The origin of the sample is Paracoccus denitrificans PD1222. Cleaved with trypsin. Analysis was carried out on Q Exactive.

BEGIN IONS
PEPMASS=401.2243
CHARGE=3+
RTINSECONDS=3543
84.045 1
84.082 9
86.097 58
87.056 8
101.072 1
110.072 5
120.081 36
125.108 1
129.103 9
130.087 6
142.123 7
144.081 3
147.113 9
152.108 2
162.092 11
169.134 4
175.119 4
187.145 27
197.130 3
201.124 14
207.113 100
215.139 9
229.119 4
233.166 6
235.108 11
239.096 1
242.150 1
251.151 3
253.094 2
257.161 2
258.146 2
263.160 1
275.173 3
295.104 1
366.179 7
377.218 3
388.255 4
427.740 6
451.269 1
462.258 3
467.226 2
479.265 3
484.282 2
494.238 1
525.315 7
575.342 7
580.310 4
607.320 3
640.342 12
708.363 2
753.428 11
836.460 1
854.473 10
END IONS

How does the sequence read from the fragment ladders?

For precursor m/z 401.2243 and charge 3+: neutral mass 1200.651 Da.

y ions, from the C-terminus, starting at water plus a proton (19.018):
y1 147.113: +128.095 = K
y2 275.173: +128.060 = Q
y3 388.255: +113.082 = L/I
y4 525.315: +137.060 = H
y5 640.342: +115.027 = D
y6 753.428: +113.086 = L/I
y7 854.473: +101.045 = T
The last y ion falls 347.19 short of MH+, which corresponds to unidentified residues

What the steps support is (347.19 Da)TLDHLQK; they leave the rest open. Read L as L or I.

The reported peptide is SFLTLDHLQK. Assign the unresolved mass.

Gap 347.19 -> SFL (347.185)
Peptide mass: 1200.650 Da (calculated).

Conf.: very high, 99%
Assignments:
- y1, 147.113
- y2, 275.173
- y3, 388.255
- y4, 525.315
- y4^2, 263.160
- y5, 640.342
- y6, 753.428
- y6^2, 377.218
- y7, 854.473
- y7^2, 427.740
- y8^2, 484.282
- b2, 235.108
- y1-18, 129.103
- y1-17, 130.087
- y2-18, 257.161
- y2-17, 258.146
- y7-18, 836.460
- a2, 207.113
- internal LT-28, 187.145
- internal LT-18, 197.130
- internal LD-28, 201.124
- internal LT, 215.139
- internal LD, 229.119
- internal LQ, 242.150
- internal HL, 251.151
- internal DH, 253.094
- internal LDH, 366.179
- internal TLDH, 467.226
- internal LDHL, 479.265
- internal DHLQ, 494.238
- Q-17 immonium, 84.045
- K-17 immonium, 84.082
- L/I immonium, 86.097
- Q immonium, 101.072
- H immonium, 110.072
- F immonium, 120.081